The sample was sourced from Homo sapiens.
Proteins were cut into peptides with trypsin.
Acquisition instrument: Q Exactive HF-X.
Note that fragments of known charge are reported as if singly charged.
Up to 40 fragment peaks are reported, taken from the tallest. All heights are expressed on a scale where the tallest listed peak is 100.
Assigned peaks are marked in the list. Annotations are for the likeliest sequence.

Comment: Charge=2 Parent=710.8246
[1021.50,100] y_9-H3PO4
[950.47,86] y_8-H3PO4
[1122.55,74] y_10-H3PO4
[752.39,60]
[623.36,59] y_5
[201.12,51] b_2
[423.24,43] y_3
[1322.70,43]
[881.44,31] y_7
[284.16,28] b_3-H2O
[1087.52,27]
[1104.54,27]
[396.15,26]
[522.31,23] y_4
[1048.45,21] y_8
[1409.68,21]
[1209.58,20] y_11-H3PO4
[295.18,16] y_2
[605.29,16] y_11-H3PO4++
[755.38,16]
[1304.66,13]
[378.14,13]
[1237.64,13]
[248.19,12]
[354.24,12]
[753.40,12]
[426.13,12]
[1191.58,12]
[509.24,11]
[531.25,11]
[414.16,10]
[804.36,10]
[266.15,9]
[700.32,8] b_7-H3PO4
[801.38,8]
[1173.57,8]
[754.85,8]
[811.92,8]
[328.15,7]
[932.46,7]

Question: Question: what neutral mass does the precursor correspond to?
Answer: 1419.635 Da, calculated as (m/z − 1.00728) × 2.

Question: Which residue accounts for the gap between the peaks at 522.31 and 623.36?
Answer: Difference 101.05, in line with threonine (T) (residue mass 101.05).

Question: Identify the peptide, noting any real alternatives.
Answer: LSTAS(ph)EETVQNR(+6)
Assignment confidence: 99%

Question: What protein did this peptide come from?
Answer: WD repeat-containing protein 62 (WDR62, O43379), residues 48 to 59.

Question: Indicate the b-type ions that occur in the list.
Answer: b2.